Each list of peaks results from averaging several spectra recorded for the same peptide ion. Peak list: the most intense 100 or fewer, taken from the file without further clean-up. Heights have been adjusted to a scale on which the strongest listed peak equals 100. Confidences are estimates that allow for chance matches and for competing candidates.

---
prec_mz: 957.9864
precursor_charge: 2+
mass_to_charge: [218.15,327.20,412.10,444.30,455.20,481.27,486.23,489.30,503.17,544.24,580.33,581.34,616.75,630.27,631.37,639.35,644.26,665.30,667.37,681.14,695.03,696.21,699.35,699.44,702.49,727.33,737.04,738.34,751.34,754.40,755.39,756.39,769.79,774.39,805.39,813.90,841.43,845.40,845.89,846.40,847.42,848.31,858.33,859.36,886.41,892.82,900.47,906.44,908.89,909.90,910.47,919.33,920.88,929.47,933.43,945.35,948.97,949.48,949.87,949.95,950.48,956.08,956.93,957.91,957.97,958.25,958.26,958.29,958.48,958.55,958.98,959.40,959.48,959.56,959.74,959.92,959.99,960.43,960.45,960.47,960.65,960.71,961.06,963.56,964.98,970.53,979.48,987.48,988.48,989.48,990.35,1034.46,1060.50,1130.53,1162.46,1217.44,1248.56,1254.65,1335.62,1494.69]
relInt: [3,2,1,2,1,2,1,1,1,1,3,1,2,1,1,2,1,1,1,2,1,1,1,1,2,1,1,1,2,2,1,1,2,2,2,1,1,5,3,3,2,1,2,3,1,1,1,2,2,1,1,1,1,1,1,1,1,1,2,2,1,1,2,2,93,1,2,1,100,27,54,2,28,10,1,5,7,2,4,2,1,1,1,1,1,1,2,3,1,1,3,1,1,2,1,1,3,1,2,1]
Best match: PKPSAVSSSSPDISDELAK, 0.90
Mods: none
Formula: C81H135N21O32
Calculated mass: 1913.9582 Da
Intensity explained: 28%
Cleavages seen: 8 of 18
Assignments: y_2 (218.15), y_9 (987.48), y_12 (1248.56), y_13 (1335.62), y_17^2 (845.40), b_5 (481.27), b_6 (580.33), b_7 (667.37), b_8 (754.40), b_9 (841.43), precursor-18^2 (948.97), precursor^2 (957.97), b_6 M+1 (581.34), b_8 M+1 (755.39), b_8 M+2 (756.39), y_17^2 M+1 (845.89), y_17^2 M+2 (846.40), precursor-18^2 M+1 (949.48), y_9 M+1 (988.48), y_9 M+2 (989.48)

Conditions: The sample was obtained from Zea mays. For these spectra the fragmentation method was CID.